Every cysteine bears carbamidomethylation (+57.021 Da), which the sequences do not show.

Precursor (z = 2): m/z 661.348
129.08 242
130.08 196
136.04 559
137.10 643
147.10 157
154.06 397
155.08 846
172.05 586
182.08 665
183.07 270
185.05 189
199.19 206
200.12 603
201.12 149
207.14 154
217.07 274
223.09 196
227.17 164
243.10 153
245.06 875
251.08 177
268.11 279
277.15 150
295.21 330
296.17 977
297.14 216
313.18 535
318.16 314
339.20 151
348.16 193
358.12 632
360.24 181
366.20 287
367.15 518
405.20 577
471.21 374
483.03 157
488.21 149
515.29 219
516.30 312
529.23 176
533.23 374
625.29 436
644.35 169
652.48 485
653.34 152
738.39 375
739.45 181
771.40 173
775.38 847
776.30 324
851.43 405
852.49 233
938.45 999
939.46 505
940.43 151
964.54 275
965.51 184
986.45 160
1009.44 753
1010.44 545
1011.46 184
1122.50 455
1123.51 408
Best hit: QALAYLEQSYK[Label:13C(6)15N(2)]
Match confidence: near certain
Mods: a heavy SILAC label on K11 | Molecular formula: C54[13C]6H92N12[15N]2O19 | Theoretical neutral mass: 1320.6805 Da | Explained intensity: 60% | Taxon: Homo sapiens
Fragment matches: 136.04 -> immonium Y, 137.10 -> y1-H2O, 155.08 -> y1, 172.05 -> a2, 182.08 -> b2-H2O, 200.12 -> b2, 295.21 -> b3-H2O, 296.17 -> b3-NH3, 313.18 -> b3, 318.16 -> y2, 366.20 -> b4-H2O, 367.15 -> b4-NH3, 405.20 -> y3, 515.29 -> y4-H2O, 529.23 -> b5-H2O, 533.23 -> y4, 644.35 -> y5-H2O, 652.48 -> precursor-H2O^2, 771.40 -> b7-H2O, 775.38 -> y6, 776.30 -> y6 M+1, 938.45 -> y7, 939.46 -> y7 M+1, 986.45 -> b9-H2O, 1009.44 -> y8, 1010.44 -> y8 M+1, 1122.50 -> y9, 1123.51 -> y9 M+1

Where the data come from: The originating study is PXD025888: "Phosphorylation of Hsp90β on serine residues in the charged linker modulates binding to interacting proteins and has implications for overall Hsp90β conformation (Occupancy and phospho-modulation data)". The analysed material came from Homo sapiens. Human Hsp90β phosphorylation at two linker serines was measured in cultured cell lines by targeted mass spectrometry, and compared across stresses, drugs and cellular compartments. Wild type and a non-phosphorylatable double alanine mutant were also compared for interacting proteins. The measurements were made on Orbitrap Fusion. Fragments were measured at unit resolution, so match them within 0.5 m/z.